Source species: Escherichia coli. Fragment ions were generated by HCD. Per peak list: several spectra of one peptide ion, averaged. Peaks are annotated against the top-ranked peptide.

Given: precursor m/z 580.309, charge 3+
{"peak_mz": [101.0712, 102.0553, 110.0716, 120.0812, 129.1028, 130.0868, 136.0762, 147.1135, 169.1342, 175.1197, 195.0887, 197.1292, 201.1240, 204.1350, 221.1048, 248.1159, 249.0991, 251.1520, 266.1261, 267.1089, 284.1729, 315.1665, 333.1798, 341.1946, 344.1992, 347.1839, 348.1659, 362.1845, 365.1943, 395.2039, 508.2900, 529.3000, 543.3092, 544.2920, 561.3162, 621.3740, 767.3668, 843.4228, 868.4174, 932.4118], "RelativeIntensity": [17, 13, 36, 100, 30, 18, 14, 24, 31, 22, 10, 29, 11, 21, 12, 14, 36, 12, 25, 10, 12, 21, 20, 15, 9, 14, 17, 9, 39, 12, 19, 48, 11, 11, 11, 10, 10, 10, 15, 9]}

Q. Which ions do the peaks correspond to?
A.
y1 +K 147.1135
y2 +G 204.1350
y3 +E 333.1798
y5 +PV 529.3000
y7++ +AE 365.1943
y9 +GG 843.4228
b3 +KEH 395.2039
b4 +L 508.2900
b5 +I 621.3740
y1-H2O 129.1028
y1-NH3 130.0868
y3-H2O 315.1665
int(PV-CO) 169.1342
int(PV) 197.1292
int(EH-H2O) 249.0991
int(HL) 251.1520
int(EH) 267.1089
imm. Q 101.0712
imm. E 102.0553
imm. H 110.0716
imm. F 120.0812

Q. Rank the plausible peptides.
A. KEHLIQFGGAEPVEGK, probability 99%

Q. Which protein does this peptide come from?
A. Glucokinase (glk, P0A6V8), residues 113 to 128.

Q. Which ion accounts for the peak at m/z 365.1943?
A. The signal at m/z 365.1943 is annotated y7++: the last 7 residues (AEPVEGK), charge 2+.

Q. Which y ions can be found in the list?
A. y1, y2, y3, y5, y7 and y9.

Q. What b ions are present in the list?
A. b3, b4 and b5.